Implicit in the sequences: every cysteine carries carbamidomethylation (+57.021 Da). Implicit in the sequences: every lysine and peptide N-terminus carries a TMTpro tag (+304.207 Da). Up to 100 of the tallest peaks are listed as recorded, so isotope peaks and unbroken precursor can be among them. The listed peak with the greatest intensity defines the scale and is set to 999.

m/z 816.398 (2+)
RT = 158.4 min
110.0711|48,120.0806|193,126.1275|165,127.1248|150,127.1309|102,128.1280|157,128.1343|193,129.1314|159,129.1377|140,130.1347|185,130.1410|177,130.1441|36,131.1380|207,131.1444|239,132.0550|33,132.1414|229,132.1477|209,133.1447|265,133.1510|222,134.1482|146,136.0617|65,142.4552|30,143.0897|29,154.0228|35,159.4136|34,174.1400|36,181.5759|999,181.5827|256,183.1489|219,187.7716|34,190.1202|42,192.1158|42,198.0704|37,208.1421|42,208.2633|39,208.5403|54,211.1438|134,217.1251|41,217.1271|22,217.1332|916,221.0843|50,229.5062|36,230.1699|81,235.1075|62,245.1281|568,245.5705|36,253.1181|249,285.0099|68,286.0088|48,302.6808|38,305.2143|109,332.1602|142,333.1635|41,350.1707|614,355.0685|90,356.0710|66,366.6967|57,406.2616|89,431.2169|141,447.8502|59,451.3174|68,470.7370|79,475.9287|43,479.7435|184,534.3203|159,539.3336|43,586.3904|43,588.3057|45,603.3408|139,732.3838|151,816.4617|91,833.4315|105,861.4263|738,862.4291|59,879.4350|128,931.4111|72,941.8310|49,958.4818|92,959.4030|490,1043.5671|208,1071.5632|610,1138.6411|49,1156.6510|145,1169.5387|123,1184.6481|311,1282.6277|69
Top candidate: TQS[Phospho]EEPLLPFS
Est. probability: 99%
Formula: C64[13C]7H112N13[15N]2O26P; Calculated mass: 1630.7816 Da; Share of listed intensity explained: 70%; Cleavages seen: 6 of 10; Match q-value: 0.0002; From protein: Pleckstrin homology domain-containing family A member 3 (Plekha3, Q9ERS4); Stretches of unproven order: S3-E5, P6-L7, F10-S11
Identified fragments: 120.08 is immonium F | 126.13 is reporter ion | 127.12 is reporter ion | 127.13 is reporter ion | 128.13 is reporter ion | 128.13 is reporter ion | 129.13 is reporter ion | 129.14 is reporter ion | 130.13 is reporter ion | 130.14 is reporter ion | 130.14 is reporter ion | 131.14 is reporter ion | 131.14 is reporter ion | 132.14 is reporter ion | 132.15 is reporter ion | 133.14 is reporter ion | 133.15 is reporter ion | 134.15 is reporter ion | 183.15 is internal-PL-CO | 211.14 is internal-PL | 217.13 is internal-PF-CO | 235.11 is y2-H2O | 245.13 is internal-PF | 253.12 is y2 | 305.21 is intact tag | 332.16 is y3-H2O | 333.16 is y3-H2O M+1 | 350.17 is y3 | 406.26 is b1 | 534.32 is b2 | 603.34 is b3-H3PO4 | 732.38 is b4-H3PO4 | 861.43 is b5-H3PO4 | 862.43 is b5-H3PO4 M+1 | 931.41 is a5 | 958.48 is b6-H3PO4 | 959.40 is b5 | 1071.56 is b7-H3PO4 | 1169.54 is b7 | 1184.65 is b8-H3PO4 | 1282.63 is b8

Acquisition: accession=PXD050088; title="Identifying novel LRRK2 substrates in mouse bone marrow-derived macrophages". Organism: Mus musculus. The sample: material: bone marrow-derived macrophages. Proteins were proteolysed with trypsin. Data were collected with HCD fragmentation on Orbitrap Eclipse.